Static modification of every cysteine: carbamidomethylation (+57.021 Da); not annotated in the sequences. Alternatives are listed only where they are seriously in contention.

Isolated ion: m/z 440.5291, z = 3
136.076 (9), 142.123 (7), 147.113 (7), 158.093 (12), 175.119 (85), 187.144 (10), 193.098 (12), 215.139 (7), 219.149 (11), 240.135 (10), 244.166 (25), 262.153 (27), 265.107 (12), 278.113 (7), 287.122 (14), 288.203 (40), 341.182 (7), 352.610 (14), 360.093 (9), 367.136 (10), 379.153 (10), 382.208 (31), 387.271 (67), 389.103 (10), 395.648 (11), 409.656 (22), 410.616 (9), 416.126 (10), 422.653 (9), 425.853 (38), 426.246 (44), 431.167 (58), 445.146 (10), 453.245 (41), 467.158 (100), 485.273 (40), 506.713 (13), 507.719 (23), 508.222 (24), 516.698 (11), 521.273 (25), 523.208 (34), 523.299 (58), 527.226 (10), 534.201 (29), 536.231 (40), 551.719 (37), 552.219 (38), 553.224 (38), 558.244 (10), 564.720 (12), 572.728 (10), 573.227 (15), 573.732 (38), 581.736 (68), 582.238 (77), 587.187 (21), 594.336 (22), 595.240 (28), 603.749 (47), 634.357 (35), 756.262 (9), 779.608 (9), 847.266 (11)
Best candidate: ITYGQCGDVLR, carrying a calcium ion in place of two protons (+37.947 Da) at an undetermined site
Confidence: 0.90
Neutral mass: 1318.565 Da
Fragment ions: y1+ (175.119), y2+ (288.203), y3+ (387.271), y6++ (379.153), y9++ (553.224), y10++ (603.749), b2+ (215.139), y1-NH3+ (158.093), y10-NH3++ (595.240), a2+ (187.144), imm. Y (136.076)

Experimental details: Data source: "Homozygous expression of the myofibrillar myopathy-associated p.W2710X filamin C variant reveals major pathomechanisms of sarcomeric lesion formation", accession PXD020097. Species sampled: Mus musculus. Conditions of this sample: material: soleus muscle fiber sarcoplasm, laser-microdissected; extract: tryptic digest. Cleaved with trypsin. The experiment used Q Exactive as its mass spectrometer.